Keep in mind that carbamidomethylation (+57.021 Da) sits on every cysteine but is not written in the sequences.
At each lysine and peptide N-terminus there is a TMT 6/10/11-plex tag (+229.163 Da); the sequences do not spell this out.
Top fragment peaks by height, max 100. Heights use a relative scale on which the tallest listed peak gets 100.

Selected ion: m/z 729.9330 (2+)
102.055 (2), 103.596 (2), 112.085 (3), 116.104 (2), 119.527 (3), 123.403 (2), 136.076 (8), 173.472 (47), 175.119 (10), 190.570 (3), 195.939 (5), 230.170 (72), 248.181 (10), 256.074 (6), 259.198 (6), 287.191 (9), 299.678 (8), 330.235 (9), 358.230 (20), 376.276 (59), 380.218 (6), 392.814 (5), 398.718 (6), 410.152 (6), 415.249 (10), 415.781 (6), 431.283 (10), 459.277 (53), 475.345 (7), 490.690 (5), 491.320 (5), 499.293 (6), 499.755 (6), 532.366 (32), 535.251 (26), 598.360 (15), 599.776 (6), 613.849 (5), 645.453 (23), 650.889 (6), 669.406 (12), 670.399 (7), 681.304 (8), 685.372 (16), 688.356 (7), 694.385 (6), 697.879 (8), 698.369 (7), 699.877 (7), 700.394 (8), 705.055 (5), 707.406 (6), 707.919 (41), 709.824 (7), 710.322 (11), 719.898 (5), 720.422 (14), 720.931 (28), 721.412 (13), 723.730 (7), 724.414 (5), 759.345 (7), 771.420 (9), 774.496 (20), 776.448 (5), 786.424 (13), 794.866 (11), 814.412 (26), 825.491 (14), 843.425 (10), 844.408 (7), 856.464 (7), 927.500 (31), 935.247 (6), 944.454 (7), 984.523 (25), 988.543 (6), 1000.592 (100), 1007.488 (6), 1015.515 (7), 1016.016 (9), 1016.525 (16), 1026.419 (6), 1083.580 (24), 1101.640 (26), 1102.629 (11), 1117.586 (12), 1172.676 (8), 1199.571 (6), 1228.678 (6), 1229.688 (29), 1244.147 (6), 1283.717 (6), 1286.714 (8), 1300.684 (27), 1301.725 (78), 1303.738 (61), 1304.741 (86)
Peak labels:
y1 +K: 376.276
y2 +V: 475.345
y3 +G: 532.366
y4 +L: 645.453
y5 +E: 774.496
y7 +PE: 1000.592
y8 +T: 1101.640
y9 +A: 1172.676
b1 +G: 287.191
b2 +A: 358.230
b3 +T: 459.277
b5 +PE: 685.372
b6 +E: 814.412
b7 +L: 927.500
b8 +G: 984.523
b9 +V: 1083.580
a1: 259.198
a2: 330.235
a3: 431.283
a6: 786.424
parent-H2O^2+: 720.931
parent-NH3^2+: 721.412
immonium E: 102.055
tag ion: 230.170
Best match: GATPEELGVK
Match probability: 0.99
Modified residues: only the fixed ones; Calculated monoisotopic mass: 1457.8495 Da; Intensity explained: 42%; Bond coverage: 8 of 9; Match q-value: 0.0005; Protein match: ESCRT-II complex subunit VPS25 (CHLRE_02g076400v5, A8IA47); Location: 164-173; Species: Chlamydomonas reinhardtii; Neutral mass: 1457.851 Da

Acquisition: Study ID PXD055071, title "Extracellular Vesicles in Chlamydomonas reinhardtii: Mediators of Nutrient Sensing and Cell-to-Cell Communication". The sample was prepared from Chlamydomonas reinhardtii. Sample details: material: extracellular vesicles from culture medium. Proteins were proteolysed with trypsin. Instrument and fragmentation method: Orbitrap Fusion, HCD.